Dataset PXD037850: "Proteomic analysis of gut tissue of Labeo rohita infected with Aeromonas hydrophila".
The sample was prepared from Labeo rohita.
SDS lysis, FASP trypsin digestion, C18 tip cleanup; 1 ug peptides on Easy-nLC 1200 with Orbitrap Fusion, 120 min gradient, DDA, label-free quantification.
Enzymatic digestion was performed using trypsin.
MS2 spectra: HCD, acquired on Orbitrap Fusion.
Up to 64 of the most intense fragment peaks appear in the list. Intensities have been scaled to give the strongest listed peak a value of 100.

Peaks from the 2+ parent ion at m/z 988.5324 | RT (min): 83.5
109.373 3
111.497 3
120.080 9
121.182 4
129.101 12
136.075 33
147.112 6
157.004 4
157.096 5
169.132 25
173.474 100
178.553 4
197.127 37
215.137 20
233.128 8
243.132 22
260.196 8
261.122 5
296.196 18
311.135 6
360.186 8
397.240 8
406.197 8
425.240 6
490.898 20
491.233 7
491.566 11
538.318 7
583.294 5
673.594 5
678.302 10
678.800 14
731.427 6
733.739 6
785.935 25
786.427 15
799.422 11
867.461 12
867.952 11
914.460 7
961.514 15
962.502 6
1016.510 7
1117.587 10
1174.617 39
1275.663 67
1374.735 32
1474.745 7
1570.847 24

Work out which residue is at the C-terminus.
K (lysine).

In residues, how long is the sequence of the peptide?
Residue count: 18.

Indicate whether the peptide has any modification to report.
No, none to report.

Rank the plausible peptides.
ELYPVVTGGVTETQELLK
Estimated confidence: near certain, 99%

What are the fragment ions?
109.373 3 unassigned
111.497 3 unassigned
120.080 9 unassigned
121.182 4 unassigned
129.101 12 y1-H2O
136.075 33 Imm-Y
147.112 6 y1
157.004 4 unassigned
157.096 5 internal GV
169.132 25 internal PV-CO
173.474 100 unassigned
178.553 4 unassigned
197.127 37 internal PV
215.137 20 a2
233.128 8 internal YP-CO
243.132 22 b2
260.196 8 y2
261.122 5 internal YP
296.196 18 internal PVV
311.135 6 unassigned
360.186 8 unassigned
397.240 8 internal PVVT
406.197 8 b3
425.240 6 unassigned
490.898 20 unassigned
491.233 7 unassigned
491.566 11 unassigned
538.318 7 unassigned
583.294 5 unassigned
673.594 5 unassigned
678.302 10 unassigned
678.800 14 unassigned
731.427 6 y6
733.739 6 unassigned
785.935 25 y15^2
786.427 15 unassigned
799.422 11 unassigned
867.461 12 y16^2
867.952 11 unassigned
914.460 7 unassigned
961.514 15 y8
962.502 6 unassigned
1016.510 7 unassigned
1117.587 10 y10
1174.617 39 y11
1275.663 67 y12
1374.735 32 y13
1474.745 7 b14
1570.847 24 y15

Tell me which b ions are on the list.
b2, b3 and b14.

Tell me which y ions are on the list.
y1, y2, y6, y8, y10, y11, y12, y13, y15 and y16.

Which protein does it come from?
Aldehyde dehydrogenase family 3 member A2 (ROHU_028626, A0A498MB36), residues 150 to 167 (not unique: other genes encoding it, 2).